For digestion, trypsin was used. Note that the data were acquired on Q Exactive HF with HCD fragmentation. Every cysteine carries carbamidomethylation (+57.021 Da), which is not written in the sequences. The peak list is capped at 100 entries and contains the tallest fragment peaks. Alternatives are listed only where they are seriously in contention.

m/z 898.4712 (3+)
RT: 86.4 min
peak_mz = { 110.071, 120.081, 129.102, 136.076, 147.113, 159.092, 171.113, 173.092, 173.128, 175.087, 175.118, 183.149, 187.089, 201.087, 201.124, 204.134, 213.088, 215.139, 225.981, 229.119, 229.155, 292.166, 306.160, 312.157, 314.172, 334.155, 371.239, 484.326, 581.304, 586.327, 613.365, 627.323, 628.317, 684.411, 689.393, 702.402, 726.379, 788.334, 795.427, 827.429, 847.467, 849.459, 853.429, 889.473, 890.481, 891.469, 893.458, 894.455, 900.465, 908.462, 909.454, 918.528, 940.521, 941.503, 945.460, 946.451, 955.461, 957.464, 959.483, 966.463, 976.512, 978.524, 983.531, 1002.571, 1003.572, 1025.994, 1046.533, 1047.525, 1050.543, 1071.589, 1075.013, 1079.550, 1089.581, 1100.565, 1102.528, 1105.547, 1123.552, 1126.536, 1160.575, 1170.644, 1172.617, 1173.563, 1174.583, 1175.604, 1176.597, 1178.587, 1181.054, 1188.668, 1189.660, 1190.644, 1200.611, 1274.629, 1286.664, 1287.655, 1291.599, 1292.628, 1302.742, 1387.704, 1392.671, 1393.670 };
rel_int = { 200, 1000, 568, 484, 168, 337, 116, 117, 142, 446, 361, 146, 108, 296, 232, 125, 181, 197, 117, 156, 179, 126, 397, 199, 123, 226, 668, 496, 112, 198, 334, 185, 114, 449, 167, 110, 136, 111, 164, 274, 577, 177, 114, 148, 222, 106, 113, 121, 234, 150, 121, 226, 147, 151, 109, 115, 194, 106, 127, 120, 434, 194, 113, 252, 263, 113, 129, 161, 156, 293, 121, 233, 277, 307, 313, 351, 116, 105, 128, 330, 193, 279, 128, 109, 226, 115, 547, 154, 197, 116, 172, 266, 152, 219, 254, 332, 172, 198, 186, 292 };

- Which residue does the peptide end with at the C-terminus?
  Arginine, symbol R.

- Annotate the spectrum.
  175.118 -> y(1) +R, 371.239 -> y(3) +PV, 484.326 -> y(4) +L, 613.365 -> y(5) +E, 684.411 -> y(6) +A, 847.467 -> y(7) +Y, 976.512 -> y(8) +E, 1105.547 -> y(9) +E, 1176.597 -> y(10) +A, 1291.599 -> y(11) +D, 1392.671 -> y(12) +T, 1190.644 -> y(21)^2, 201.087 -> b(2) +AE, 314.172 -> b(3) +L, 889.473 -> b(8), 1002.571 -> b(9) +L, 1089.581 -> b(10) +S, 1188.668 -> b(11) +V, 959.483 -> y(8)-NH3, 894.455 -> y(16)-NH3^2, 1071.589 -> b(10)-H2O, 1170.644 -> b(11)-H2O, 173.092 -> a(2), 689.393 -> PVHELL internal, 110.071 -> imm. H, 136.076 -> imm. Y, 1003.572 -> b(9) iso1, 1393.670 -> y(12) iso1

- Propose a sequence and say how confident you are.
  * AELPVHELLSVLTDAEEYAELPVR (confidence 0.99)